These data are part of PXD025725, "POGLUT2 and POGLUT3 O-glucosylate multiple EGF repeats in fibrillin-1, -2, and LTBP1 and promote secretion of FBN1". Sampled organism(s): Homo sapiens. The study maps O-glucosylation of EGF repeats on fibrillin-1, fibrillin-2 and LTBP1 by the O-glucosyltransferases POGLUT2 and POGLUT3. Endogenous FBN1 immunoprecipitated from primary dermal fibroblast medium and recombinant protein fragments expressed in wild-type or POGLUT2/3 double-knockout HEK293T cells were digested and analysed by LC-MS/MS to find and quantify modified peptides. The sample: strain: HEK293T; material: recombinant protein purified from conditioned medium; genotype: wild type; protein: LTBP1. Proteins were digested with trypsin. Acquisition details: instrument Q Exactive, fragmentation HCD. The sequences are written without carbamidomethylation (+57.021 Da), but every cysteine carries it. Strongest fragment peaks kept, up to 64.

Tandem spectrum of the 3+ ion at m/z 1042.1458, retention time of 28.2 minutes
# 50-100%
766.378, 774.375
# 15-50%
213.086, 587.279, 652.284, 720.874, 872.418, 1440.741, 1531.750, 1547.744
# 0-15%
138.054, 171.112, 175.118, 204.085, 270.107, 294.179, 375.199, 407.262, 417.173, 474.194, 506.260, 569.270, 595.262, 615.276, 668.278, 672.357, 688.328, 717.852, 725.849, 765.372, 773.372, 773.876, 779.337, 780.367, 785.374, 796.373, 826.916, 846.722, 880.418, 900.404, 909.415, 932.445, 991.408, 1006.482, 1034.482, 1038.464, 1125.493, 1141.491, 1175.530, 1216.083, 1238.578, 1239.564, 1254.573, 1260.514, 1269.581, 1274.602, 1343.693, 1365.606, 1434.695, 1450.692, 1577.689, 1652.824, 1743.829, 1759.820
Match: IGFGPDPTFSSCVPDP[+15.9949]PVISEEKGPCYR
Probability correct: 0.25
Not ruled out: IGFGPDPTFSSCVPDPP[+15.9949]VISEEKGPCYR - 0.25; IGFGPDPTFSSCVP[+15.9949]DPPVISEEKGPCYR - 0.15; anything else - 0.35
The doubt is over which residue is modified.
Explained peaks for the first candidate: 171.112 is b2 | 175.118 is y1 | 213.086 is int. PD | 270.107 is int. GPD | 375.199 is b4 | 417.173 is int. FGPD | 569.270 is b6-H2O | 587.279 is b6 | 595.262 is y4 | 652.284 is y5 | 717.852 is y12++ | 765.372 is y13-H2O++ | 774.375 is y13++ | 785.374 is b8 | 880.418 is y15++ | 909.415 is y7 | 932.445 is b9 | 1038.464 is y8 | 1125.493 is y9 | 1238.578 is y10 | 1269.581 is y22++ | 1365.606 is b13 | 1434.695 is y12 | 1547.744 is y13 | 1577.689 is b15 | 1759.820 is y15